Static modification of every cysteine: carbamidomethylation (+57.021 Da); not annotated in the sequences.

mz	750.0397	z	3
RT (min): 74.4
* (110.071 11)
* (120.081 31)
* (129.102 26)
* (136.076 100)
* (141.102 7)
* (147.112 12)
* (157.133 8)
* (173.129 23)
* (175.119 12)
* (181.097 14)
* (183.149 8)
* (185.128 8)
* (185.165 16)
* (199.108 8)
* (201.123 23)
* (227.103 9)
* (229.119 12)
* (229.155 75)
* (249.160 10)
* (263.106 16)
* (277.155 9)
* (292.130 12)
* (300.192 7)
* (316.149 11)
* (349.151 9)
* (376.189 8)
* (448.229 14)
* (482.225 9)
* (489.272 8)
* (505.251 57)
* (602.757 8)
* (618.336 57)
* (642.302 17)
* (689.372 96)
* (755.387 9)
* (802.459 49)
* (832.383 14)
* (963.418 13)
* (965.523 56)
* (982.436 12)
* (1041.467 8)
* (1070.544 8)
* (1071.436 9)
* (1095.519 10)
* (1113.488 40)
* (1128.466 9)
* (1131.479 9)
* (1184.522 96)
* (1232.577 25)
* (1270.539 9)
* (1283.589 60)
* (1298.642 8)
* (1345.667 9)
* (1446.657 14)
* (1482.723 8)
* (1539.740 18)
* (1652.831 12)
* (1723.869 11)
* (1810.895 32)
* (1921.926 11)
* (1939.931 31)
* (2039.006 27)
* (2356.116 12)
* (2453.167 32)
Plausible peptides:
- LEDLHQDFDAVYLAIGSWR (high)
Modified residues: none; Calculated mass: 2247.0960 Da; Share of listed intensity explained: 55%; Precursor neutral mass: 2247.097 Da
Fragment matches: 136.076 (imm. Y) | 689.372 (y6) | 1184.522 (b10) | 1283.589 (b11) | 618.336 (y5) | 505.251 (y4) | 965.523 (y8) | 802.459 (y7) | 1113.488 (b9) | 120.081 (imm. F) | 201.123 (int DL-CO) | 642.302 (b11++) | 448.229 (y3) | 1446.657 (b12) | 175.119 (y1) | 229.119 (int DL) | 110.071 (imm. H) | 249.160 (int YL-CO) | 277.155 (int YL) | 157.133 (int LA-CO) | 185.128 (int LA)

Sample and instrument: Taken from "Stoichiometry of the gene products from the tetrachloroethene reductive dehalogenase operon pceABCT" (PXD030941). Enzyme: trypsin. Spectra were acquired on Orbitrap Exploris 480.